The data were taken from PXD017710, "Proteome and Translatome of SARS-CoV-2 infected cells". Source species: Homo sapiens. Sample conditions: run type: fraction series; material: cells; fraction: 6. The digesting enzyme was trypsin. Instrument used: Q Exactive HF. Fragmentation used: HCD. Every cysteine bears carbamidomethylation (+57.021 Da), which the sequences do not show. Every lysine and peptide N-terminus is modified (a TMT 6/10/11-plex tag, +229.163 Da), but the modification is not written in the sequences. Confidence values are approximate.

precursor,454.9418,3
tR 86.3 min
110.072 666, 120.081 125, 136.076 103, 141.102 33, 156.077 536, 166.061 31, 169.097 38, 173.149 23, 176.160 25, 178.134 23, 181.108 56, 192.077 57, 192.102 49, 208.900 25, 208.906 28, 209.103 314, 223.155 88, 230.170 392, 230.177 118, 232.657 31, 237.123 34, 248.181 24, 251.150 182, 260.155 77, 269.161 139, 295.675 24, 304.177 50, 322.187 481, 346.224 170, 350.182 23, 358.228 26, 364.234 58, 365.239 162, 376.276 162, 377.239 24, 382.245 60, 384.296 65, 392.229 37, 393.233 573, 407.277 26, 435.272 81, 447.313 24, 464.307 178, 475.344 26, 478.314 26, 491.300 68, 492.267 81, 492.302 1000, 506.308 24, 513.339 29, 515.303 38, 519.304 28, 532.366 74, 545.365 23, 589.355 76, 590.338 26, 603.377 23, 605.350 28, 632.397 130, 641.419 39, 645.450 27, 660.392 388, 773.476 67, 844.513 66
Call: YVPAIAHLIH
ID confidence: 0.99
Modifications: only the fixed ones; Intensity explained: 77%; From protein: Probable serine carboxypeptidase CPVL (CPVL, Q9H3G5); Protein positions: 209-218; Protein's organism: Homo sapiens; Termini: one end was not made by the enzyme
Ions assigned:
- 110.072: H immonium
- 136.076: Y immonium
- 141.102: int. PA-CO
- 156.077: y1
- 169.097: int. PA
- 181.108: int. AH-CO
- 209.103: int. AH
- 230.170: intact tag
- 251.150: y2-H2O
- 260.155: y4²⁺
- 269.161: y2
- 295.675: y5²⁺
- 322.187: int. IAH
- 364.234: y3-H2O
- 365.239: a1
- 382.245: y3
- 393.233: b1
- 435.272: int. IAHL
- 464.307: a2
- 492.302: b2
- 519.304: y4
- 589.355: b3
- 590.338: y5
- 632.397: a4
- 660.392: b4
- 773.476: b5
- 844.513: b6